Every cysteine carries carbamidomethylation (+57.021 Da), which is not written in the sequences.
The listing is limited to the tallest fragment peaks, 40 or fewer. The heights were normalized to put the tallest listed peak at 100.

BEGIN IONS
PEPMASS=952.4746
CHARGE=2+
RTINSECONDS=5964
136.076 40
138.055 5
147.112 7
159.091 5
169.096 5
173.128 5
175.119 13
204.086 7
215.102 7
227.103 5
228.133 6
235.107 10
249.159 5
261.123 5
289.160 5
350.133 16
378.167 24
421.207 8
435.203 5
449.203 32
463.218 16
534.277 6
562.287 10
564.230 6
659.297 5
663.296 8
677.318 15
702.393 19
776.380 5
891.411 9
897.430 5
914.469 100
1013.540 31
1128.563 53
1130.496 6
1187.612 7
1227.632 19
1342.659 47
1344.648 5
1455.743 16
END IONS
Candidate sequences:
1. VDYAIDVDVPDSNIVNR [confident, 99%]
Theoretical neutral mass: 1902.9323 Da
Intensity explained: 84%
Cleavages seen: 11 of 16
Neutral mass: 1902.935 Da
Stretches of unproven order: V1-D2, P10-D11, S12-V15
Interpreted peaks: y1 (175.12), y2 (289.16), y6 (702.39), y8 (914.47), y9 (1013.54), y10 (1128.56), y11 (1227.63), y12 (1342.66), y13 (1455.74), b2 (215.10), b3 (378.17), b4 (449.20), b5 (562.29), b6 (677.32), b7 (776.38), b8 (891.41), b6-H2O (659.30), a4 (421.21), int NI (228.13), int YA (235.11), int DYA (350.13), int DYAI (463.22), immonium Y (136.08)

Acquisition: The digestion used trypsin.